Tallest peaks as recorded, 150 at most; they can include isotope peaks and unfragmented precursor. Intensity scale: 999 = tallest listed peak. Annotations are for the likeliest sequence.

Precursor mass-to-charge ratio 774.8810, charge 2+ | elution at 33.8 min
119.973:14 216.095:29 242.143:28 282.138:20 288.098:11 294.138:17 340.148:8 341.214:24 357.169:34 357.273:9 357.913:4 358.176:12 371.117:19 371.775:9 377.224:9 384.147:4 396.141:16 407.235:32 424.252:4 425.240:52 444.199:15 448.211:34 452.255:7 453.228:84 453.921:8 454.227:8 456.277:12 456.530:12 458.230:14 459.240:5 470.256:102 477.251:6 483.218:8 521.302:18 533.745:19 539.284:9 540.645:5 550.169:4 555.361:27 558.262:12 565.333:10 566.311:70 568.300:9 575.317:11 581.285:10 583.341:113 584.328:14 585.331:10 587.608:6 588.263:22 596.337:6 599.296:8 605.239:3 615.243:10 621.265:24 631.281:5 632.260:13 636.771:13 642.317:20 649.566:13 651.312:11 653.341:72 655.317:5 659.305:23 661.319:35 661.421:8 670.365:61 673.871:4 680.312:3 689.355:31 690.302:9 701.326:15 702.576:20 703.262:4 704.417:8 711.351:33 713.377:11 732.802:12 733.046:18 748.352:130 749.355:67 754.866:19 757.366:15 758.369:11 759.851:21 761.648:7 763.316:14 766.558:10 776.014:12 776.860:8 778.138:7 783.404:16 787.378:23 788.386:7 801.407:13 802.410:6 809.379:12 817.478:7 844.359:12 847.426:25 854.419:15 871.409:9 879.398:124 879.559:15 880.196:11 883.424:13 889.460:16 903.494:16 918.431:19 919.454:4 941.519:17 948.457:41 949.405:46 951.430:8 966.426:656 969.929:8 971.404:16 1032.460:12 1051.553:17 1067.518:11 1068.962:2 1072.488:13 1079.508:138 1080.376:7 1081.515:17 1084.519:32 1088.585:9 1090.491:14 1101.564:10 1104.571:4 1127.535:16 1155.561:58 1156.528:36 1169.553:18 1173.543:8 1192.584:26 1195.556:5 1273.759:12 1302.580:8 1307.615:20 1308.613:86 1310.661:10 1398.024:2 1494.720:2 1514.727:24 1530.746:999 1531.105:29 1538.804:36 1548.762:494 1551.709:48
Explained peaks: b(2) (242.143) | b(3)-NH3 (340.148) | b(3) (357.169) | b(3) iso1 (358.176) | y(4) (448.211) | b(4)-NH3 (453.228) | b(4)-NH3 iso1 (454.227) | b(4) (470.256) | b(5)-H2O (565.333) | b(5)-NH3 (566.311) | b(5) (583.341) | b(6)-NH3 (653.341) | y(6) (661.319) | b(6) (670.365) | y(7) (748.352) | y(7) iso1 (749.355) | b(7)-H2O (783.404) | b(7) (801.407) | b(7) iso1 (802.410) | b(8)-NH3 (871.409) | y(8) (879.398) | y(9)-NH3 (949.405) | y(9) (966.426) | y(10) (1079.508) | b(10)-NH3 (1084.519) | b(10) (1101.564) | b(11)-NH3 (1155.561) | y(11) (1192.584) | y(12) (1307.615) | prec (1548.762)
Sequence: QLDLLSMSNVASDR
Estimated confidence: 99%
Modifications: none | Theoretical neutral mass: 1547.7614 Da | Precursor error: -9.0 ppm | Share of listed intensity explained: 48% | Bond coverage: 8 of 13 | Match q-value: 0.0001 | Species: Periconia digitata | Termini: one end was not made by the enzyme

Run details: Sample: Periconia digitata. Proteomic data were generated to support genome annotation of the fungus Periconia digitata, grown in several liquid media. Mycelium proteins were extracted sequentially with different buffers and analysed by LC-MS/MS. The sample: strain: Y3 (CNCM I-4278); material: mycelium. The digestion used trypsin. Which instrument? timsTOF Pro.